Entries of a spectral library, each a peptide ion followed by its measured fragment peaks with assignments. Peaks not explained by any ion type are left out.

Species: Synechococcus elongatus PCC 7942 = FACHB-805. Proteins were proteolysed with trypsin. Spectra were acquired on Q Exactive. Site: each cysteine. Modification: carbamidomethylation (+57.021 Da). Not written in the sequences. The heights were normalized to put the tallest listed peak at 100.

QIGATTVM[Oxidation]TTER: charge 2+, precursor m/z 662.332
	1131.597: 3 "y11-CH4SO"
	1082.512: 33 "y10"
	1025.486: 4 "y9"
	1018.514: 87 "y10-CH4SO"
	961.490: 7 "y9-CH4SO"
	954.453: 16 "y8"
	890.457: 27 "y8-CH4SO"
	853.407: 15 "y7"
	789.409: 28 "y7-CH4SO"
	752.359: 15 "y6"
	688.362: 22 "y6-CH4SO"
	653.330: 8 "precursor-H2O^2+"
	589.294: 19 "y11-H2O^2+"
	506.257: 15 "y4"
	489.228: 4 "y4-NH3"
	454.228: 6 "b5-NH3"
	405.209: 8 "y3"
	388.181: 4 "y3-NH3"
	353.181: 11 "b4-NH3"
	352.198: 7 "b4-H2O"
	304.161: 7 "y2"
	299.171: 7 "b3"
	282.145: 24 "b3-NH3"
	281.161: 10 "b3-H2O"
	242.150: 14 "b2"
	230.113: 9 "internal GAT"
	225.123: 24 "b2-NH3"
	224.139: 19 "b2-H2O"
	214.155: 100 "a2"
	212.103: 8 "internal GAT-H2O"
	203.102: 4 "internal TT"
	185.092: 11 "internal TT-H2O"
	175.119: 32 "y1"
	175.107: 2 "internal TT-CO"
	173.092: 3 "internal AT"
	171.112: 2 "internal IG"
	158.092: 2 "y1-NH3"
	155.081: 2 "internal AT-H2O"
	129.066: 37 "internal GA"
	101.071: 16 "a1"
ID confidence: 0.99

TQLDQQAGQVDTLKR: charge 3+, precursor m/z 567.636
	1115.611: 13 "y10"
	1098.581: 6 "y10-NH3"
	987.557: 40 "y9"
	916.520: 65 "y8"
	899.493: 11 "y8-NH3"
	859.497: 11 "y7"
	736.395: 8 "y13^2+"
	731.440: 38 "y6"
	680.358: 9 "y12^2+ M+1"
	679.852: 7 "y12^2+"
	632.372: 56 "y5"
	613.832: 17 "y11-NH3^2+"
	613.335: 15 "y11-H2O^2+"
	586.283: 6 "b5"
	549.800: 11 "y10-NH3^2+"
	549.307: 6 "y10-H2O^2+"
	517.345: 45 "y4"
	494.283: 9 "y9^2+"
	458.763: 10 "y8^2+"
	443.187: 6 "internal DQQA"
	416.298: 13 "y3"
	372.151: 15 "internal DQQ"
	366.224: 6 "y6^2+"
	357.176: 18 "internal QLD"
	343.198: 9 "b3"
	303.214: 11 "y2"
	286.187: 6 "y2-NH3"
	257.124: 17 "internal QQ"
	244.093: 24 "internal DQ"
	230.113: 100 "b2"
	229.118: 9 "internal LD"
	212.103: 17 "b2-H2O"
	202.118: 10 "a2"
	201.123: 6 "internal LD-CO"
	186.087: 20 "internal GQ"
	175.119: 56 "y1"
	129.066: 23 "internal AG"
	112.087: 6 "Imm-R-NH3"
	101.071: 71 "Imm-Q"
ID confidence: 0.99

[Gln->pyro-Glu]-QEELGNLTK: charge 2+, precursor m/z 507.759
	645.391: 25 "y6"
	532.309: 100 "y5"
	515.281: 11 "y5-NH3"
	514.299: 9 "y5-H2O"
	475.288: 9 "y4"
	386.203: 15 "internal GNLT"
	370.124: 26 "b3"
	361.244: 23 "y3"
	352.113: 12 "b3-H2O"
	285.155: 34 "internal LGN"
	248.160: 66 "y2"
	241.082: 83 "b2"
	230.150: 15 "y2-H2O"
	213.087: 43 "a2"
	147.113: 38 "y1"
	130.086: 28 "y1-NH3"
	129.102: 34 "y1-H2O"
	102.055: 84 "Imm-E"
	101.071: 11 "Imm-Q"
ID confidence: 0.99

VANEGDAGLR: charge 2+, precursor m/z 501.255
	902.431: 41 "y9"
	885.405: 19 "y9-NH3"
	831.394: 65 "y8"
	814.368: 18 "y8-NH3"
	717.352: 32 "y7"
	699.341: 11 "y7-H2O"
	588.309: 75 "y6"
	531.288: 17 "y5"
	416.261: 100 "y4"
	399.233: 6 "y4-NH3"
	345.224: 26 "y3"
	328.197: 8 "y3-NH3"
	315.130: 4 "internal ANE"
	301.114: 5 "internal NEG"
	288.203: 7 "y2"
	285.155: 13 "b3"
	271.176: 6 "y2-NH3"
	244.093: 20 "internal NE"
	226.082: 16 "internal NE-H2O"
	216.098: 23 "internal NE-CO"
	186.087: 15 "internal AN"
	175.119: 48 "y1"
	171.113: 56 "b2"
	158.092: 11 "y1-NH3"
	143.118: 86 "a2"
	129.066: 4 "internal AG"
	112.087: 6 "Imm-R-NH3"
	102.055: 8 "Imm-E"
	101.071: 4 "internal AG-CO"
ID confidence: 0.99